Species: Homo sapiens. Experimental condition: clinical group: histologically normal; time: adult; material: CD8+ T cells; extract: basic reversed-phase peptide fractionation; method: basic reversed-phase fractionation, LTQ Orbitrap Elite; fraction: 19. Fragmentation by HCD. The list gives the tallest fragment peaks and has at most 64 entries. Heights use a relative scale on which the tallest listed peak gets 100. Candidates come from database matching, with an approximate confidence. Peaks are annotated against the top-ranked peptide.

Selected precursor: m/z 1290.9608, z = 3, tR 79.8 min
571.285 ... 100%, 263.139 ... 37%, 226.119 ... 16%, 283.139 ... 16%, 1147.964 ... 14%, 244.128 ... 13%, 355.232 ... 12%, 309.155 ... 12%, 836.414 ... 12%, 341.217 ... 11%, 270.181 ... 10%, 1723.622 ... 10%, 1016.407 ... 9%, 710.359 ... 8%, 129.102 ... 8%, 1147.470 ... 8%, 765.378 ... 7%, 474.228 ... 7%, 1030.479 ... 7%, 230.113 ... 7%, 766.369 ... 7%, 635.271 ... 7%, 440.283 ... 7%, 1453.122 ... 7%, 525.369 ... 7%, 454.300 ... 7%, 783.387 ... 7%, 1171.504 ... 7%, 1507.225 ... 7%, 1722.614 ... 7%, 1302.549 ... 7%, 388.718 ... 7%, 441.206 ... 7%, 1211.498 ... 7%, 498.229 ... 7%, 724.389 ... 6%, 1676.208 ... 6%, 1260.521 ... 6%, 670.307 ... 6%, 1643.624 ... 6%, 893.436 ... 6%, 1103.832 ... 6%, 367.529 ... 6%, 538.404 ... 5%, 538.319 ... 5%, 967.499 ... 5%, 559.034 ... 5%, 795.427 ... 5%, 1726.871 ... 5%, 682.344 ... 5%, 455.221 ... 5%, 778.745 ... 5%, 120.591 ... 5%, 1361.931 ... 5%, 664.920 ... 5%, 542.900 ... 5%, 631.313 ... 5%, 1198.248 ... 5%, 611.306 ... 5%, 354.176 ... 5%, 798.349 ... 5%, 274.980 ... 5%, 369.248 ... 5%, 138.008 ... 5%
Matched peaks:
| m/z | ion |
|---|---|
| 263.139 | y2 |
| 474.228 | y4 |
| 571.285 | y5 |
| 836.414 | y8 |
| 893.436 | y9 |
| 1030.479 | y10 |
| 230.113 | b3 |
| 455.221 | b5 |
| 670.307 | b7 |
| 783.387 | b8 |
| 967.499 | b10 |
| 309.155 | b4-H2O |
| 765.378 | b8-H2O |
| 766.369 | b8-NH3 |
| 341.217 | internal AGIV |
| 354.176 | internal AGPQ |
| 355.232 | internal QLL |
| 369.248 | internal GIVV |
| 441.206 | internal PQSQ |
ID: TAGPQSQLLAGIVVDKPPSTMQFEDDDHGPPAPPNPF - 90%
Mods: none | Chemical formula: C172H260N44O56S | Monoisotopic mass: 3869.8571 Da | Bond coverage: 11 of 36 | Organism: Homo sapiens | Residues the ladder does not order: T1-G3, P4-Q5, S6-Q7, L9-A10, G11-D27, P30-A32, P34-N35, P36-F37